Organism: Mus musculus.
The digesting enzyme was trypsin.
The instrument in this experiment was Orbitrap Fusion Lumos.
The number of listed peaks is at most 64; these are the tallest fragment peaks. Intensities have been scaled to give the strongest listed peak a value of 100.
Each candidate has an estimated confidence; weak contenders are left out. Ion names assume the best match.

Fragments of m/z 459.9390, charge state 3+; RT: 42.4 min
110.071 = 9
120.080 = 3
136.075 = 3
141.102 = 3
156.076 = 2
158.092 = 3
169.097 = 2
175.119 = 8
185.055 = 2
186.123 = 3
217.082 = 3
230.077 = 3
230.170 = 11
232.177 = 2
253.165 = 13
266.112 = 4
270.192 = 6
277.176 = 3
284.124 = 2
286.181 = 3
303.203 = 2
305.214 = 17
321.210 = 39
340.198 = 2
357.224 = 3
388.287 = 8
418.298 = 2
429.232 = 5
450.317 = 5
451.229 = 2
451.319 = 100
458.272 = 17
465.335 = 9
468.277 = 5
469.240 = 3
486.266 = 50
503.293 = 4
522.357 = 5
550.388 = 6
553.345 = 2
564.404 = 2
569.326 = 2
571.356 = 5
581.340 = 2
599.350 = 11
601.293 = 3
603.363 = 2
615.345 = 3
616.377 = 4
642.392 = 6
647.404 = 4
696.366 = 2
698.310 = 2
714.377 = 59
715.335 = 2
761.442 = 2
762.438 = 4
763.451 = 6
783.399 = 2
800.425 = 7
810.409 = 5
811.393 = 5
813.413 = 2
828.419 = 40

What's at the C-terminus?
Lysine, written K.

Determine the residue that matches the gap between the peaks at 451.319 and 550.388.
It works out to 99.069, which fits valine (V) (residue mass 99.068).

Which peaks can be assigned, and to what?
451.319 y1 +K(+304.21), 550.388 y2 +V, 270.192 b2 +LR, 357.224 b3 +S, 486.266 b4 +E, 599.350 b5 +I, 714.377 b6 +D, 828.419 b7 +N, 647.404 y3-NH3, 761.442 y4-H2O, 762.438 y4-NH3, 253.165 b2-NH3, 340.198 b3-NH3, 469.240 b4-NH3, 581.340 b5-H2O, 696.366 b6-H2O, 810.409 b7-H2O, 811.393 b7-NH3, 458.272 a4, 571.356 a5, 800.425 a7, 217.082 internal SE, 230.077 internal DN, 305.214 tag ion

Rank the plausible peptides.
1) LRSEIDNVK(+304.21), probability 99%

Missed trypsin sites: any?
Yes: after R2 (1 in all).

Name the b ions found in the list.
b2, b3, b4, b5, b6 and b7.